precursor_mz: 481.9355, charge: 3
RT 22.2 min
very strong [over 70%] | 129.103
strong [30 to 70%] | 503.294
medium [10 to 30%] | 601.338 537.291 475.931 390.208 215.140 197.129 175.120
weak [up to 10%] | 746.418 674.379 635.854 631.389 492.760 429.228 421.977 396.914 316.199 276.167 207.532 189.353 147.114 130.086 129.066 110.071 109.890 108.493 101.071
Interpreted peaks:
  175.120 y1 +R
  276.167 y2 +T
  390.208 y3 +N
  503.294 y4 +L
  631.389 y5 +K
  316.199 y5^2+
  746.418 y6 +D
  537.291 y9^2+ +AQQ
  601.338 y10^2+ +K
  429.228 y7-NH3^2+
  492.760 y8-H2O^2+
  215.140 a2
  475.931 precursor-H2O^3+
  101.071 imm(Q)
Peptide candidates:
#1 EIKAQQDKLNTR - near certain, 99%
Modified residues: none
Elemental formula: C60H106N20O21
Backbone bonds with an ion: 8 of 11
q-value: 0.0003
From protein: Spectrin beta chain, non-erythrocytic 1 (SPTBN1, Q01082)
Position in protein: 925-936
Order taken from the database: E1-I2, A4-Q6

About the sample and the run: The sample under study is from Homo sapiens. Sample conditions: run type: fraction series; material: kidney cortex biopsy, pooled; fraction: gel slice 04. Digestion enzyme: trypsin. The measurements were made on Q Exactive HF.